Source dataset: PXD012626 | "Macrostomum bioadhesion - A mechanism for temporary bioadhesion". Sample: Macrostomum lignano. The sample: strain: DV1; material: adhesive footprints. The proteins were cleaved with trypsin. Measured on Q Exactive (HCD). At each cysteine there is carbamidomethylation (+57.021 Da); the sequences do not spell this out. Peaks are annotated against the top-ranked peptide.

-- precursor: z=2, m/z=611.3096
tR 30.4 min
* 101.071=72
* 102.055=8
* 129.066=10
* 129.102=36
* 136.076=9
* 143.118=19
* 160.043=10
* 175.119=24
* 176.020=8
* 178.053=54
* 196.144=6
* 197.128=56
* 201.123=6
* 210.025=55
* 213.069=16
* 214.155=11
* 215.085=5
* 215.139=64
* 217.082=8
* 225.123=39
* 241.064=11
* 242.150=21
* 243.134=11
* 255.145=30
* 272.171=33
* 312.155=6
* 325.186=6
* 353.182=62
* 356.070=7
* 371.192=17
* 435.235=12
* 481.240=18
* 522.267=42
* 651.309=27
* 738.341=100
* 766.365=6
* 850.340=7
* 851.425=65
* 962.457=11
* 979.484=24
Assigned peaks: 175.119 -> y1 +R | 272.171 -> y2 +P | 435.235 -> y3 +Y | 522.267 -> y4 +S | 651.309 -> y5 +E | 738.341 -> y6 +S | 851.425 -> y7 +L | 979.484 -> y8 +Q | 243.134 -> b2 +EL | 371.192 -> b3 +Q | 255.145 -> y2-NH3 | 962.457 -> y8-NH3 | 481.240 -> y8-H2O 2+ | 225.123 -> b2-H2O | 353.182 -> b3-H2O | 102.055 -> a1 | 215.139 -> a2 | 201.123 -> int LS | 214.155 -> int LQ-CO | 217.082 -> int SE | 242.150 -> int LQ | 101.071 -> imm. Q | 136.076 -> imm. Y
Possible identities:
1) ELQLSESYPR: 0.99
Modified residues: none | Precursor error: +0.8 ppm | Intensity explained: 69% | Bond coverage: 8 of 9 | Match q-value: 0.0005 | Measured neutral mass: 1220.605 Da | Order not fixed by the main ion series: E1-L2